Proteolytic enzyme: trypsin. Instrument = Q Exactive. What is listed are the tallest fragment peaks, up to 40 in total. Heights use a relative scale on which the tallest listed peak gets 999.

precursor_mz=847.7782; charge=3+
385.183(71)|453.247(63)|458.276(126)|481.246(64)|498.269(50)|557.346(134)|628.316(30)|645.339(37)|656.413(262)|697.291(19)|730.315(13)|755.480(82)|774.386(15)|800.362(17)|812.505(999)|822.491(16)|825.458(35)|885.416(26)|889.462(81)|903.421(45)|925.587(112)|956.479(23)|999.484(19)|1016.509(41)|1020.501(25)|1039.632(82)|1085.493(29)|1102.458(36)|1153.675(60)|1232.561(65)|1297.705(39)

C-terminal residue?
R = arginine.

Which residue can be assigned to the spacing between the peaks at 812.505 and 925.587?
Here the gap is 113.082, a match for leucine or isoleucine (L/I) with its residue mass of 113.084.

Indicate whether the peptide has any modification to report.
No modifications to list.

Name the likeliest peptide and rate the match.
AGANALFEELNNGSNNIGVVVSPVR (99%)

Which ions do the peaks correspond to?
b5 (385.183) | y4 (458.276) | b6-NH3 (481.246) | b6 (498.269) | y5 (557.346) | b7-NH3 (628.316) | b7 (645.339) | y6 (656.413) | y7 (755.480) | b8 (774.386) | y8 (812.505) | b9-H2O (885.416) | b9 (903.421) | y9 (925.587) | b10-NH3 (999.484) | b10 (1016.509) | y10 (1039.632) | y11 (1153.675)

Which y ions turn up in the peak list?
y4, y5, y6, y7, y8, y9, y10 and y11.

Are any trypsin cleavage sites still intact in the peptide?
None.